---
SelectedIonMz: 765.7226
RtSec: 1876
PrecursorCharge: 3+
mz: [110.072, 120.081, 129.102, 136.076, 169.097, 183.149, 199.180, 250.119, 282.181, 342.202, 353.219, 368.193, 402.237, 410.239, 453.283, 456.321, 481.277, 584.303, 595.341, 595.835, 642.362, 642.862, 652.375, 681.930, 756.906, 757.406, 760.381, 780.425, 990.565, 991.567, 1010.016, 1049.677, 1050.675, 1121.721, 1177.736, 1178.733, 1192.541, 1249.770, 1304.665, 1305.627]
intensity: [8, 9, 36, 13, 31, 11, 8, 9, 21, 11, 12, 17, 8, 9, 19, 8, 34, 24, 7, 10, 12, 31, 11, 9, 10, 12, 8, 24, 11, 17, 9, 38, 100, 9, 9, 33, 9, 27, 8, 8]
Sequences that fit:
  NYKEAVEAFKACYTKFPSAK (60%)
Interpreted peaks:
- immonium F, 120.081
- y1-H2O, 129.102
- immonium Y, 136.076
- a2, 250.119
- y4, 402.237

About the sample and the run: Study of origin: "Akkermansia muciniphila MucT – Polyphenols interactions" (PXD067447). Sample organism: Akkermansia muciniphila ATCC BAA-835. Sample details: strain: MucT (ATCC BAA-835); material: cells; medium: basal medium; treatment: vehicle control; time: 21 h. Proteins were subjected to digestion with trypsin. Spectra from Orbitrap Exploris 480, fragmentation method HCD.